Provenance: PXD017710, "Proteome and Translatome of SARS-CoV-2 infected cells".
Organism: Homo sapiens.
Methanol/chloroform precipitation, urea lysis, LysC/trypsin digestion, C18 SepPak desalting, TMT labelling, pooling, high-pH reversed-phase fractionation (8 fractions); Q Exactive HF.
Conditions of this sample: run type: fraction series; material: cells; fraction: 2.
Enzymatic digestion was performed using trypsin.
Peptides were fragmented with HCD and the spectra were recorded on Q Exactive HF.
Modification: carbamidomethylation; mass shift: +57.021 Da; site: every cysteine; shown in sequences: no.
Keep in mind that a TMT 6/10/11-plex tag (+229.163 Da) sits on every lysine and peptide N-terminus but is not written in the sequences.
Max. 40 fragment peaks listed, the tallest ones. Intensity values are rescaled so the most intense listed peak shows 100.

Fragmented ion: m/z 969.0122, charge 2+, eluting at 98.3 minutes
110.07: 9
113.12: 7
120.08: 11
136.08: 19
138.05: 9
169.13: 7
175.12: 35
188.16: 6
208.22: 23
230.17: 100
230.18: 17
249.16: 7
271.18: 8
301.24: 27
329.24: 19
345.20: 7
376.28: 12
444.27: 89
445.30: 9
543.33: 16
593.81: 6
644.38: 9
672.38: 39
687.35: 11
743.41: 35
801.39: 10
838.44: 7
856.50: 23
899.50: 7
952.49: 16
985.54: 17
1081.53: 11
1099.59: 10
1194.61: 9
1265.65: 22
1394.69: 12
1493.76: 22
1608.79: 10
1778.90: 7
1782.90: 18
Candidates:
- VDVEALENSAGATYIR - 99%
Mods: only the fixed ones
Elemental formula: C81[13C]4H138N21[15N]O29
Monoisotopic mass: 1936.0105 Da
Precursor error: -0.3 ppm
Backbone bonds with an ion: 9 of 15
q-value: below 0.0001
Protein match: Signal recognition particle subunit SRP72 (SRP72, O76094)
Protein positions: 516-531
Protein's organism: Homo sapiens
Observed mass: 1936.010 Da
Explained peaks: {"Y immonium": 136.08, "y1": 175.12, "tag ion": 230.17, "y2-NH3": 271.18, "a1": 301.24, "b1": 329.24, "b2": 444.27, "b3": 543.33, "a4": 644.38, "b4": 672.38, "b5": 743.41, "y8": 838.44, "b6": 856.50, "y9": 952.49, "b7": 985.54, "y10": 1081.53, "b8": 1099.59, "y11": 1194.61, "y12": 1265.65, "y13": 1394.69, "y14": 1493.76, "y15": 1608.79}